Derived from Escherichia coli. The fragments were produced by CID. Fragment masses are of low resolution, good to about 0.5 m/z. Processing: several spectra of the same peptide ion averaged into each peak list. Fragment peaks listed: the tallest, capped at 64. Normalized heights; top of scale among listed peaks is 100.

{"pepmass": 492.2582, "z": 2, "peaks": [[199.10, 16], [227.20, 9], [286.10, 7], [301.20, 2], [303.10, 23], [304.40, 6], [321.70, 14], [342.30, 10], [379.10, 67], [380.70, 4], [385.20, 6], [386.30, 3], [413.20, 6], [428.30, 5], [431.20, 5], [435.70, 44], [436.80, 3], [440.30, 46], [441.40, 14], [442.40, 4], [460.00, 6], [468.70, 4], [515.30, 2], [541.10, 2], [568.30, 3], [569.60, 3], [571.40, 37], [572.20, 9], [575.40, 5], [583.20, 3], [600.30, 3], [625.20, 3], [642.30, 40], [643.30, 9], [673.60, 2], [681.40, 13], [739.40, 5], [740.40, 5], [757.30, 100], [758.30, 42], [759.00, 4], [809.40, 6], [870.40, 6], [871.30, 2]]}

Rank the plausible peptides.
{"LLDAMHQR": "99%"}

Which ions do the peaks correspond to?
- 303.10: y2
- 440.30: y3
- 571.40: y4
- 642.30: y5
- 321.70: y5++
- 757.30: y6
- 379.10: y6++
- 870.40: y7
- 435.70: y7++
- 227.20: b2
- 342.30: b3
- 413.20: b4
- 681.40: b6
- 809.40: b7
- 625.20: y5-NH3
- 739.40: y6-H2O
- 740.40: y6-NH3
- 199.10: a2
- 385.20: a4
- 441.40: y3 isotope
- 643.30: y5 isotope
- 758.30: y6 isotope
- 871.30: y7 isotope

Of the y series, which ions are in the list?
y2, y3, y4, y5, y6 and y7.